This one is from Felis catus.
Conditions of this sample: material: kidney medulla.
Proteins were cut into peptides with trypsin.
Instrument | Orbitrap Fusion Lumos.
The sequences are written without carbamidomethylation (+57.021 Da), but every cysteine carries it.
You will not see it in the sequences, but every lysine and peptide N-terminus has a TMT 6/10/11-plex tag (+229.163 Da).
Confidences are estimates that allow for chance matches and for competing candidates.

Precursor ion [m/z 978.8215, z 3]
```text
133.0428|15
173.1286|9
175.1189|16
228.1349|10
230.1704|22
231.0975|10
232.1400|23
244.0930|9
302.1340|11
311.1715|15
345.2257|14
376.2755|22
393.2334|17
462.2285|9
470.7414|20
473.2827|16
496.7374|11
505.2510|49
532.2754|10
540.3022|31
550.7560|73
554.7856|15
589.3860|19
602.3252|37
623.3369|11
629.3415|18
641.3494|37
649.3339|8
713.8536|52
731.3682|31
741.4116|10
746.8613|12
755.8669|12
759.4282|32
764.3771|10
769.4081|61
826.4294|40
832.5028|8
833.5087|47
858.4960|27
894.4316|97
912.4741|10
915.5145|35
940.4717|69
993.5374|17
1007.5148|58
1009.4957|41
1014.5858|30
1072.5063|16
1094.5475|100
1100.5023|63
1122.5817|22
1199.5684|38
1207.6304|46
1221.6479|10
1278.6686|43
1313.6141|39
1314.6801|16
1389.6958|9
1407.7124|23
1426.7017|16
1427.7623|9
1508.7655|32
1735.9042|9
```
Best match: YFTQGNCVNLTEALSLYEEQLGR
Chance of being right: 99%
Chemical formula: C126[13C]4H201N32[15N]O42S | Intensity explained: 61% | Backbone bonds with an ion: 22 of 22 | From protein: PABS domain-containing protein (SMS, A0ABI7VXD0) | Position in protein: 422-444 | Species: Felis catus | Order not shown by the fragments: none
Identified fragments: y(9) 1094.5475, y(7) 894.4316, b(6) 940.4717, b(7) 1100.5023, b(4) 769.4081, y(8) 1007.5148, y(10) 1207.6304, y(11) 1278.6686, b(5) 826.4294, b(9) 1313.6141, b(8) 1199.5684, b(3) 641.3494, y(5) 602.3252, y(13) 1508.7655, b(2) 540.3022, y(6) 731.3682, y(2) 232.1400, y(12) 1407.7124, whole tag 230.1704, b(1) 393.2334, y(4) 473.2827, b(10) 1426.7017, y(1) 175.1189, a(7) 1072.5063, Imm-C(cam) 133.0428, y(3) 345.2257, b(3)-H2O 623.3369, int(TEA) 302.1340, a(6) 912.4741, a(4) 741.4116, int(TE) 231.0975, int(NL) 228.1349, y(12)-H2O 1389.6958